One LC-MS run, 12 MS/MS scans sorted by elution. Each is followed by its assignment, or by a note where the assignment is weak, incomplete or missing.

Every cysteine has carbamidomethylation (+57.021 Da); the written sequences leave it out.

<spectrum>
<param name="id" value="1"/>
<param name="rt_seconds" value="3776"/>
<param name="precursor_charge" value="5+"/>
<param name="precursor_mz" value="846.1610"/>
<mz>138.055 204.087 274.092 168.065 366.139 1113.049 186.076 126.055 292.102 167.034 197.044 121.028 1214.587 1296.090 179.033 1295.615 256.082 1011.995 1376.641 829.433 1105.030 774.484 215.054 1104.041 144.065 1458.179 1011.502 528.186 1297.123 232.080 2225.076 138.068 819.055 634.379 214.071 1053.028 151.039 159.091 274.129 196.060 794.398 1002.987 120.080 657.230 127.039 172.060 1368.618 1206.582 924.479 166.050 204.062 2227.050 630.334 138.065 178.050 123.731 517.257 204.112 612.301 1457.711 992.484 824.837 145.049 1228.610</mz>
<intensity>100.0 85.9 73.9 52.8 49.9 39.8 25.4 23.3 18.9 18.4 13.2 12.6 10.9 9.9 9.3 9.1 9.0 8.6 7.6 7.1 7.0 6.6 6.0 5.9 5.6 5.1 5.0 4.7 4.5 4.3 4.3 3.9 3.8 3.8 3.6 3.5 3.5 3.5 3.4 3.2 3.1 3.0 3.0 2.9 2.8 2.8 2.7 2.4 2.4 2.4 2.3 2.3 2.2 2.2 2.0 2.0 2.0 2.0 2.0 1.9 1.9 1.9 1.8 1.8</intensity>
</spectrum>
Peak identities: no ion series assigned
Ranked matches: not identified

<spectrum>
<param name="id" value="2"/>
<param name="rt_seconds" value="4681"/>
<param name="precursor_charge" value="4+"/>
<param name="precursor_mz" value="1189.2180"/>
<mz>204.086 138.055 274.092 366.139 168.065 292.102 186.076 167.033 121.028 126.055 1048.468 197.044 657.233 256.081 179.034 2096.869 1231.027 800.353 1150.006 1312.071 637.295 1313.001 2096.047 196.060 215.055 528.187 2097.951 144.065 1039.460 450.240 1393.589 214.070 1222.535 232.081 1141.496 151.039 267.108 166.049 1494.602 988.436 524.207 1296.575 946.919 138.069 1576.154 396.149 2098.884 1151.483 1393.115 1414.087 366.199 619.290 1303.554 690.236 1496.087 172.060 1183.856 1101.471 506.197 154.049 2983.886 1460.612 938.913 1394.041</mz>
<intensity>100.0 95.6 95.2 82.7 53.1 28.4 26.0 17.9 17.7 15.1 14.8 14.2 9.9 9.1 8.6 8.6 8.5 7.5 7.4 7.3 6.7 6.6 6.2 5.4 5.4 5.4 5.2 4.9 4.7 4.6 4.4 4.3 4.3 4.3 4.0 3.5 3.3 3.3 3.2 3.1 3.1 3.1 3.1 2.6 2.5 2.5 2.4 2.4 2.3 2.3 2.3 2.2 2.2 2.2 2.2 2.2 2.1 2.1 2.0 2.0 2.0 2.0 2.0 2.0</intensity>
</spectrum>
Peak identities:
ion	m/z
y3	450.24
b2	267.11
b3	396.15
b5	524.21
b6	637.30
b7	800.35
b5-H2O	506.20
ox HexNAc fragment	138.06
ox HexNAc fragment	144.07
ox HexNAc-2H2O	168.07
ox HexNAc-H2O	186.08
ox HexNAc	204.09
ox NeuAc-H2O	274.09
ox NeuAc	292.10
ox HexHexNAc	366.14
ox Hex2HexNAc	528.19
ox HexHexNAcNeuAc	657.23
Y0^2+	946.92
Y1^2+	1048.47
Y2^2+	1150.01
Y3^2+	1231.03
Ranked matches:
#1 EHEGAIYPDN(HexNAc5Hex6NeuAc3)TTDFQR	0.90

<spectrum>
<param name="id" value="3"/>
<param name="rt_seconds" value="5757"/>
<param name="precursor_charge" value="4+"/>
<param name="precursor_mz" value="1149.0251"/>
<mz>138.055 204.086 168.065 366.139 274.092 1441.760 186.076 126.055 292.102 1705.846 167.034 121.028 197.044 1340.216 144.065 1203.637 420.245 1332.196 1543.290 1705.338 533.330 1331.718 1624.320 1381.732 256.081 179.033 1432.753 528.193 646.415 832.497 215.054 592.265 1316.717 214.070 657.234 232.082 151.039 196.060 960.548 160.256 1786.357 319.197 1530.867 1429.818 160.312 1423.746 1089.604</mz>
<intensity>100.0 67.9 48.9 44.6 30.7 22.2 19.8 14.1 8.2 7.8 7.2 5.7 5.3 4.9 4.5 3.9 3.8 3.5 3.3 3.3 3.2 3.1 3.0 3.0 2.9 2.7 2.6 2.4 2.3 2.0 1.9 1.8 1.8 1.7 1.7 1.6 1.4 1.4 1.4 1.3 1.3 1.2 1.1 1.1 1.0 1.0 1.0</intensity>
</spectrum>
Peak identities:
ion	m/z
y3	319.20
y4	420.25
y5	533.33
y6	646.42
y7	832.50
y8	960.55
y9	1089.60
y10	1203.64
y11	1316.72
y12	1429.82
y13	1530.87
b5	592.27
ox HexNAc fragment	138.06
ox HexNAc fragment	144.07
ox HexNAc-2H2O	168.07
ox HexNAc-H2O	186.08
ox HexNAc	204.09
ox NeuAc-H2O	274.09
ox NeuAc	292.10
ox HexHexNAc	366.14
ox Hex2HexNAc	528.19
ox HexHexNAcNeuAc	657.23
Y0^2+	1340.22
Y1^2+	1441.76
Y2^2+	1543.29
Y3^2+	1624.32
Y4^2+	1705.34
Y5^2+	1786.36
Y4^2+ isotope	1705.85
Ranked matches:
#1 MVSHHN(HexNAc4Hex5NeuAc1)LTTGATLINEQWLLTTAK	0.90

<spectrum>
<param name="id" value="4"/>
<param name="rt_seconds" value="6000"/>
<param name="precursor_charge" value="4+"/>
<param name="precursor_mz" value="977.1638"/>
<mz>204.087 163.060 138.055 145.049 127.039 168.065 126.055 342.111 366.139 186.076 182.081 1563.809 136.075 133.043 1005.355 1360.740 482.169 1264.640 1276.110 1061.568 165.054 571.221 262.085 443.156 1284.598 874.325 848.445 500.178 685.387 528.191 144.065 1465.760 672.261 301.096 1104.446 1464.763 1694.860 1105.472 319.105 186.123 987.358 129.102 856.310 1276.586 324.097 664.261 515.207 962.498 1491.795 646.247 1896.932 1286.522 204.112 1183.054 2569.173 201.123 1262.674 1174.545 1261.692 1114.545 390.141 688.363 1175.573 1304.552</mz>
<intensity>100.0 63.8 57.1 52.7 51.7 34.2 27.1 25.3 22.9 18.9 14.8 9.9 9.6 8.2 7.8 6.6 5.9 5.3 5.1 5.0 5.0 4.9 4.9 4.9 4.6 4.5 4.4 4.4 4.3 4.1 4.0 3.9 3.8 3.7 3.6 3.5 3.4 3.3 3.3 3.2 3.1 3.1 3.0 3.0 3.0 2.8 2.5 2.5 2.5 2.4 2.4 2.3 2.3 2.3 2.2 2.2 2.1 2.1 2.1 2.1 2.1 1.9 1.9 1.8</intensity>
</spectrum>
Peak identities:
ion	m/z
y1	182.08
y2	342.11
y3	443.16
y4	500.18
y5	571.22
y6	672.26
y8	874.33
y9	1005.36
y10	1104.45
y12	1304.55
b7	685.39
b8	848.45
b9	962.50
b10	1061.57
b12	1261.69
b13	1360.74
b14	1491.80
y4-H2O	482.17
y8-H2O	856.31
y9-H2O	987.36
y12-H2O	1286.52
ox HexNAc fragment	138.06
ox HexNAc fragment	144.07
ox HexNAc-2H2O	168.07
ox HexNAc-H2O	186.08
ox HexNAc	204.09
ox HexHexNAc	366.14
ox Hex2HexNAc	528.19
Y0^2+	1183.05
Y1^2+	1284.60
internal GK	186.12
internal SL	201.12
internal TC	262.09
internal GTC-H2O	301.10
internal GTC	319.11
internal AGTC	390.14
internal PTLYNV	688.36
C(cam) immonium	133.04
Y immonium	136.08
Ranked matches:
#1 STGKPTLYN(HexNAc2Hex7)VSLVMSDTAGTCY	0.90

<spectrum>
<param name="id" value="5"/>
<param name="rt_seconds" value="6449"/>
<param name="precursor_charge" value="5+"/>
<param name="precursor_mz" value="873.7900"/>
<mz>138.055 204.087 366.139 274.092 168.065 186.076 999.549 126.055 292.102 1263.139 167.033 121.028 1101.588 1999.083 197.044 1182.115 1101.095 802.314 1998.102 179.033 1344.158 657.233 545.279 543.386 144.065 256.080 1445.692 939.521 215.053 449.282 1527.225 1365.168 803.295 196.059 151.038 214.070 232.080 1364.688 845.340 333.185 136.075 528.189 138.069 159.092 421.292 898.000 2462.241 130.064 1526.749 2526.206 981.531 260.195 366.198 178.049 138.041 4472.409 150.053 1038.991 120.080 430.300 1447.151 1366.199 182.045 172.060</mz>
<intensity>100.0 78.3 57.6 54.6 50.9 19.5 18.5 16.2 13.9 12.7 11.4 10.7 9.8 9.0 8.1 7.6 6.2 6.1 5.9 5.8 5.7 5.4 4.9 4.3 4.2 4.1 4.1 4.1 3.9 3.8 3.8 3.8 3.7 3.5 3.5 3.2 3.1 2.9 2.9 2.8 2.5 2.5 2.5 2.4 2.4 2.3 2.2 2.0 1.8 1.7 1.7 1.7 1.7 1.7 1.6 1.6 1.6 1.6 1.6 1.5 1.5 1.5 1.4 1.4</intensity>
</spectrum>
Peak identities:
ion	m/z
y2	260.20
y4	430.30
y5	543.39
b4	449.28
a4	421.29
ox HexNAc fragment	138.06
ox HexNAc fragment	144.07
ox HexNAc-2H2O	168.07
ox HexNAc-H2O	186.08
ox HexNAc	204.09
ox NeuAc-H2O	274.09
ox NeuAc	292.10
ox HexHexNAc	366.14
ox Hex2HexNAc	528.19
ox HexHexNAcNeuAc	657.23
Y0^2+	898.00
Y1^2+	999.55
Y2^2+	1101.10
Y3^2+	1182.12
Y4^2+	1263.14
Y5^2+	1344.16
Y1	1998.10
Y immonium	136.08
Y2^2+ isotope	1101.59
Ranked matches:
#1 VVLHPN(HexNAc5Hex6NeuAc2)YSQVDIGLIK	0.90

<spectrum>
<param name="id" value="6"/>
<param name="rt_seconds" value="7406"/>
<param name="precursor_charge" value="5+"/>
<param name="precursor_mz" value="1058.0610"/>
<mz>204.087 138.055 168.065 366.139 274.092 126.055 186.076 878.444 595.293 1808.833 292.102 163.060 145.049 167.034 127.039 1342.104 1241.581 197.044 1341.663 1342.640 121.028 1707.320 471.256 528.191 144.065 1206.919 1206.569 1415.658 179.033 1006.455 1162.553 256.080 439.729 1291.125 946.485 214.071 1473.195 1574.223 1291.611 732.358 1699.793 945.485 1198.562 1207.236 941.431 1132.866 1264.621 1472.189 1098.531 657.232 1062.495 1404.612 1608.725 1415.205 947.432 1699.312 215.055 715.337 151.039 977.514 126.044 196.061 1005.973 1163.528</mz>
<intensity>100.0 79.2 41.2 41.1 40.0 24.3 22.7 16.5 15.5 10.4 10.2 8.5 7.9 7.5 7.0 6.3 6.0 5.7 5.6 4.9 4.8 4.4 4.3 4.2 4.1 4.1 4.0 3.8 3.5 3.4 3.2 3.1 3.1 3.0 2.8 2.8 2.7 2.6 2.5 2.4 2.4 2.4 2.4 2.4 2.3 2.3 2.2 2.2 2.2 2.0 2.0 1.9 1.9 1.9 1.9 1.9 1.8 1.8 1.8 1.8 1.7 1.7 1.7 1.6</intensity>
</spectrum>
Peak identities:
ion	m/z
y5	595.29
y8	878.44
y8^2+	439.73
y9	977.51
y12	1264.62
y17^2+	941.43
y18^2+	1005.97
y19^2+	1062.50
y21^2+	1162.55
y23^2+	1241.58
y24^2+	1291.13
y25^2+	1341.66
y27^2+	1472.19
b5	471.26
b7	732.36
b7-NH3	715.34
ox HexNAc fragment	138.06
ox HexNAc fragment	144.07
ox HexNAc-2H2O	168.07
ox HexNAc-H2O	186.08
ox HexNAc	204.09
ox NeuAc-H2O	274.09
ox NeuAc	292.10
ox HexHexNAc	366.14
ox Hex2HexNAc	528.19
ox HexHexNAcNeuAc	657.23
Y0^2+	1707.32
Y1^2+	1808.83
Ranked matches:
#1 SLGNVN(HexNAc3Hex6NeuAc1)FTVSAEALESQELCGTEVPSVPEHGR	0.90

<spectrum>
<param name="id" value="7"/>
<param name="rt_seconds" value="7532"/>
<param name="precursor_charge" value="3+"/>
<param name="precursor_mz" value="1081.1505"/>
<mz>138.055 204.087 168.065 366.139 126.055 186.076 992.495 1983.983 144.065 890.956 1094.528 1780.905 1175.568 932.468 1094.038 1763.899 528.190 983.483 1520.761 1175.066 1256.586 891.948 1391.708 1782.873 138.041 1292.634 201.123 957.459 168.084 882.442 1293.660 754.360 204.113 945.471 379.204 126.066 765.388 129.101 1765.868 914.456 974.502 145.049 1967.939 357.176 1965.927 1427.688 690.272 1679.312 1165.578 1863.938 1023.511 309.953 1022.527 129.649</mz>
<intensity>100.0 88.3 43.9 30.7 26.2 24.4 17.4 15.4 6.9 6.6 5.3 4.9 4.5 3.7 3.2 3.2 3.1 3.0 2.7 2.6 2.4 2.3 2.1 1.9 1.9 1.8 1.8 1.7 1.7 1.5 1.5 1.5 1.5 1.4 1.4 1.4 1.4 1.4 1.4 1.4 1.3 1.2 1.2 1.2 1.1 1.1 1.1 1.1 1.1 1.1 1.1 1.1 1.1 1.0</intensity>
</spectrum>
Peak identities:
ion	m/z
b3	357.18
b8	914.46
b11	1292.63
b12	1391.71
b13	1520.76
y1-H2O	129.10
a2	201.12
ox HexNAc fragment	138.06
ox HexNAc fragment	144.07
ox HexNAc-2H2O	168.07
ox HexNAc-H2O	186.08
ox HexNAc	204.09
ox HexHexNAc	366.14
ox Hex2HexNAc	528.19
Y0^2+	890.96
Y1^2+	992.50
Y2^2+	1094.04
Y3^2+	1175.07
Y0	1780.91
Y1	1983.98
Y3^2+ isotope	1175.57
Ranked matches:
#1 DLQSLEDILHQVEN(HexNAc4Hex4)K	0.90

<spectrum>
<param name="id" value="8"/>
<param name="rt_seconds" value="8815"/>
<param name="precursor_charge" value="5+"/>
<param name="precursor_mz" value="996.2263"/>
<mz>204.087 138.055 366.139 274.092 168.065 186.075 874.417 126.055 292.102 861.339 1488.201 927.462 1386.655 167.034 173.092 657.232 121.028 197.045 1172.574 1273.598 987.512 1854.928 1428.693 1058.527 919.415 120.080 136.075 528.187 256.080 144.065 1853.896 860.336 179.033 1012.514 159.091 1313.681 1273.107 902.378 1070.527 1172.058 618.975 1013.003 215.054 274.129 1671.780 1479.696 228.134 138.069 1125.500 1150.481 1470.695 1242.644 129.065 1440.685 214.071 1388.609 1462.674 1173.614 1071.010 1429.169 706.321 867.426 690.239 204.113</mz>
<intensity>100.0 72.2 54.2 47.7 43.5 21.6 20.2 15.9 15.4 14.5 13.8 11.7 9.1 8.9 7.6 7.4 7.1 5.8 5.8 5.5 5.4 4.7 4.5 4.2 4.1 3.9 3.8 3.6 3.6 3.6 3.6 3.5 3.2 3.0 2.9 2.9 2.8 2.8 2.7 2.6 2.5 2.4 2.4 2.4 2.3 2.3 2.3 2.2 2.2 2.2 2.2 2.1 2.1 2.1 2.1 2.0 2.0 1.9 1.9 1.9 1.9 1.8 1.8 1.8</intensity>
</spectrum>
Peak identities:
ion	m/z
y6	706.32
y8	874.42
y9	987.51
y10	1058.53
y12	1242.64
y13	1313.68
y18	1853.90
y18^2+	927.46
y20^2+	1012.51
y23^2+	1172.06
y25^2+	1273.11
b2	228.13
b9	919.42
b9-NH3	902.38
ox HexNAc fragment	138.06
ox HexNAc fragment	144.07
ox HexNAc-2H2O	168.07
ox HexNAc-H2O	186.08
ox HexNAc	204.09
ox NeuAc-H2O	274.09
ox NeuAc	292.10
ox HexHexNAc	366.14
ox Hex2HexNAc	528.19
ox HexHexNAcNeuAc	657.23
Y0^2+	1386.66
Y1^2+	1488.20
F immonium	120.08
Y immonium	136.08
y25^2+ isotope	1273.60
Ranked matches:
#1 N(HexNAc4Hex5NeuAc2)ISDGFDGIPDNVDAALALPAHSYSGR	0.90

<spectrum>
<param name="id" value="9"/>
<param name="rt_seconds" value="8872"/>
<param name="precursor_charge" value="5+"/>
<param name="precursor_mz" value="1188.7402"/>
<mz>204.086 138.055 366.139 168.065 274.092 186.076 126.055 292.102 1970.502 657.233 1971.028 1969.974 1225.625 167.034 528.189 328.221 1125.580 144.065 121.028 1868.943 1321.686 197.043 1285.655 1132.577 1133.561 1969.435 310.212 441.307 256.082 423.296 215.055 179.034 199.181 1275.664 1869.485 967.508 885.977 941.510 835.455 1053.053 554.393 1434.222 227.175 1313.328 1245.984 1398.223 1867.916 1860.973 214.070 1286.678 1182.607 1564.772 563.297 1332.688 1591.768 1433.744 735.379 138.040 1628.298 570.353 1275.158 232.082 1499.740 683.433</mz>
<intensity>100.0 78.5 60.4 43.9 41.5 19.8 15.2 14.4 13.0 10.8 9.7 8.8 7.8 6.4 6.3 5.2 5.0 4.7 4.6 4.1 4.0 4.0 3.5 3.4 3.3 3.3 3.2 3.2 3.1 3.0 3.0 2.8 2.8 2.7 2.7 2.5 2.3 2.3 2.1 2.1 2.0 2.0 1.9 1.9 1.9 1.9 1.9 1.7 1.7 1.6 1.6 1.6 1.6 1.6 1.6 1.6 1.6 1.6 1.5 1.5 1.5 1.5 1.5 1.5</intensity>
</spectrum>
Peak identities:
ion	m/z
y6	735.38
y10	1125.58
y10^2+	563.30
y12	1321.69
y15^2+	835.46
y16^2+	885.98
y17^2+	967.51
y20^2+	1132.58
y22^2+	1225.63
y23^2+	1275.16
b2	227.18
b3	328.22
b4	441.31
b5	554.39
b6	683.43
b8	941.51
b11	1285.66
b3-H2O	310.21
b4-H2O	423.30
a2	199.18
ox HexNAc fragment	138.06
ox HexNAc fragment	144.07
ox HexNAc-2H2O	168.07
ox HexNAc-H2O	186.08
ox HexNAc	204.09
ox NeuAc-H2O	274.09
ox NeuAc	292.10
ox HexHexNAc	366.14
ox Hex2HexNAc	528.19
ox HexHexNAcNeuAc	657.23
Y1^3+	1313.33
Y0^2+	1867.92
y23^2+ isotope	1275.66
Ranked matches:
#1 IITILEEEMN(HexNAc4Hex5NeuAc2)VSVCGLYTYGKPVPGHVTVSICR	0.90

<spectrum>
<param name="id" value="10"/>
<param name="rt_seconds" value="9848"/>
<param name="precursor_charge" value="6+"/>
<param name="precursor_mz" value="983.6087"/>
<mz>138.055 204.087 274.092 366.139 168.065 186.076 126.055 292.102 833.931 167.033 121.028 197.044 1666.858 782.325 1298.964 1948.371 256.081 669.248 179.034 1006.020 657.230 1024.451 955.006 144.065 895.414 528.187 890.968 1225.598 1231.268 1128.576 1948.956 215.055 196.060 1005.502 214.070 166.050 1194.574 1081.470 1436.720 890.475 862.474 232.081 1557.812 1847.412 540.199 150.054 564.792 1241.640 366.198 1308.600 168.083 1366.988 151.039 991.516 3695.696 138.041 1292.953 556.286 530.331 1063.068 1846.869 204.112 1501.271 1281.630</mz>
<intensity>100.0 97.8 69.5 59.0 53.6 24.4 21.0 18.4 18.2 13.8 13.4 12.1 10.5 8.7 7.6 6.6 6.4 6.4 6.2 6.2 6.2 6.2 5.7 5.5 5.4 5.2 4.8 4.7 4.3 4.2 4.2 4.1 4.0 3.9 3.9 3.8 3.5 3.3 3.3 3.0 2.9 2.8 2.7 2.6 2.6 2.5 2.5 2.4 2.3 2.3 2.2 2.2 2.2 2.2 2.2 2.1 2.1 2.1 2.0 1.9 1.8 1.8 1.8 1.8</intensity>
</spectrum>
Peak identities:
ion	m/z
y4	530.33
y7	862.47
y8	991.52
y9	1128.58
y9^2+	564.79
y10	1241.64
y14	1666.86
y14^2+	833.93
y14^3+	556.29
y15^2+	890.48
y16^2+	955.01
y17^2+	1005.50
b5	540.20
b6	669.25
b7	782.33
b8	895.41
b9	1024.45
b10	1081.47
b11	1194.57
b12	1308.60
ox HexNAc fragment	138.06
ox HexNAc fragment	144.07
ox HexNAc-2H2O	168.07
ox HexNAc-H2O	186.08
ox HexNAc	204.09
ox NeuAc-H2O	274.09
ox NeuAc	292.10
ox HexHexNAc	366.14
ox Hex2HexNAc	528.19
ox HexHexNAcNeuAc	657.23
Y0^3+	1231.27
Y1^3+	1298.96
Ranked matches:
#1 ADTHDEILEGLNFN(HexNAc4Hex5NeuAc2)LTEIPEAQIHEGFQELLR	0.90

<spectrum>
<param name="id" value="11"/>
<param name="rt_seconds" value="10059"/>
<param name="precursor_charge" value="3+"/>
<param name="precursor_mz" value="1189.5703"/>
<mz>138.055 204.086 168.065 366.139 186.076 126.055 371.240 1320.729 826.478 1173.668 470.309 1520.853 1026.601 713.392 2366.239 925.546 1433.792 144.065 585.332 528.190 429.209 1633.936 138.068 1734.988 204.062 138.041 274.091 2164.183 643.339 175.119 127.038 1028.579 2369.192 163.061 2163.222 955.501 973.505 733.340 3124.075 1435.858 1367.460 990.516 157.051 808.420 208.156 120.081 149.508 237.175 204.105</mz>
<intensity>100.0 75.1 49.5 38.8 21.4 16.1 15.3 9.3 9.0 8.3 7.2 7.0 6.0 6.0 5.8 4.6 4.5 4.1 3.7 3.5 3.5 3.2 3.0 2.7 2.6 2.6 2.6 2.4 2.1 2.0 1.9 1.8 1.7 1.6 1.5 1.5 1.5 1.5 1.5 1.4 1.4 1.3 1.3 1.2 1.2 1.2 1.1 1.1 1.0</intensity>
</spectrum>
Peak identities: no ion series assigned
Ranked matches: unidentified

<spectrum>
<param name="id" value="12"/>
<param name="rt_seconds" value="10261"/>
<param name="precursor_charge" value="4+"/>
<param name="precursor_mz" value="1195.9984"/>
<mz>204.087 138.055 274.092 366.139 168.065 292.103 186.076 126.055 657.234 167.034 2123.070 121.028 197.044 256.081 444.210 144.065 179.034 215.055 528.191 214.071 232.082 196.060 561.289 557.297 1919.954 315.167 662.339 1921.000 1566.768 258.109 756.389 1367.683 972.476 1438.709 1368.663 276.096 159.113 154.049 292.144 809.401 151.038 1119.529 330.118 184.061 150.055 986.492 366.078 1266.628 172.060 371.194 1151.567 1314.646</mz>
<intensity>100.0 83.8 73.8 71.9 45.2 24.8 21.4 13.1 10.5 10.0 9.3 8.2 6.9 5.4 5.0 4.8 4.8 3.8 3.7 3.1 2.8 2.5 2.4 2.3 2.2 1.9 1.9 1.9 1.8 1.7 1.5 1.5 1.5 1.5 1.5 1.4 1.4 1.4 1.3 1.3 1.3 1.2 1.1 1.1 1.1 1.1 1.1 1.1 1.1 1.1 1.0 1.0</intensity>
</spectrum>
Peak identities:
ion	m/z
b3	315.17
b4	444.21
b5	557.30
b7	756.39
b10	1151.57
b11	1314.65
b9-H2O	986.49
a2	159.11
ox HexNAc fragment	138.06
ox HexNAc fragment	144.07
ox HexNAc-2H2O	168.07
ox HexNAc-H2O	186.08
ox HexNAc	204.09
ox NeuAc-H2O	274.09
ox NeuAc	292.10
ox HexHexNAc	366.14
ox Hex2HexNAc	528.19
ox HexHexNAcNeuAc	657.23
Y0	1919.95
Y1	2123.07
internal QE	258.11
internal QEI	371.19
Ranked matches:
#1 SVQEIQATFFYFTPN(HexNAc5Hex6NeuAc3)K	0.90

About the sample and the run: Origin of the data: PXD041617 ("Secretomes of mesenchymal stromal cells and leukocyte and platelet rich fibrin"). The material is from Homo sapiens. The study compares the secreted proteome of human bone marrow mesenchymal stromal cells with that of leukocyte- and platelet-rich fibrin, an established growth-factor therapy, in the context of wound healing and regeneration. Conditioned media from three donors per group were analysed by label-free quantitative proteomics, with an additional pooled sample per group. Experimental condition: material: L-PRF conditioned medium; extract: conditioned medium, 3 kDa ultrafiltration. Protein digestion was performed with trypsin. Data were collected with HCD fragmentation on LTQ Orbitrap Elite.